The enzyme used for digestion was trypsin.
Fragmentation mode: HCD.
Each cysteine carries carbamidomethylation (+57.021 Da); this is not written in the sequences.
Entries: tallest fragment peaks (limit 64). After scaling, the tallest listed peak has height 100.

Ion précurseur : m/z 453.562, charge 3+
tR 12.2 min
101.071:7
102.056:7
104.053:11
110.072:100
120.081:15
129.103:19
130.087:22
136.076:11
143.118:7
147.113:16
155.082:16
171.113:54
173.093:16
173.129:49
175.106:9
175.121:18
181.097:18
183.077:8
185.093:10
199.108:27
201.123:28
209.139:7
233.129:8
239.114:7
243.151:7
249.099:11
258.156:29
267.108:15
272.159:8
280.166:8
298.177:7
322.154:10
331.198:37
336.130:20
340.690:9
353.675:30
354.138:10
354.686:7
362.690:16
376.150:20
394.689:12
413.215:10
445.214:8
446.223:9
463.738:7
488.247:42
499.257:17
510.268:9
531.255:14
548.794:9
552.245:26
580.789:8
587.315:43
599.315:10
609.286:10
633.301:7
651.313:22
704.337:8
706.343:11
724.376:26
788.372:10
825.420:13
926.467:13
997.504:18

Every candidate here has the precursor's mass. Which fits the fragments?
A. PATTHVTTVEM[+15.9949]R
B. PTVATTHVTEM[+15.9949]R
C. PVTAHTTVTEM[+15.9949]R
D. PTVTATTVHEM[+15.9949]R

B, PTVATTHVTEM[+15.9949]R. b and y ion matches: 4 for A, 12 for B, 7 for C and 9 for D.

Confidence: secure
Peak annotations: [(102.06, "E immonium"), (104.05, "M immonium"), (110.07, "H immonium"), (171.11, "a2"), (175.12, "y1"), (181.10, "b2-H2O"), (199.11, "b2"), (258.16, "y2-CH4SO"), (272.16, "int TVA"), (280.17, "b3-H2O"), (298.18, "b3"), (322.15, "y2"), (354.69, "b7++"), (362.69, "y6-CH4SO++"), (394.69, "y6++"), (413.22, "y7-CH4SO++"), (445.21, "y7++"), (488.25, "y4-CH4SO"), (499.26, "y9-CH4SO++"), (510.27, "b10-H2O++"), (531.26, "y9++"), (548.79, "y10-CH4SO++"), (552.25, "y4"), (580.79, "y10++"), (587.32, "y5-CH4SO"), (633.30, "y5-H2O"), (651.31, "y5"), (724.38, "y6-CH4SO"), (788.37, "y6"), (825.42, "y7-CH4SO"), (926.47, "y8-CH4SO"), (997.50, "y9-CH4SO")]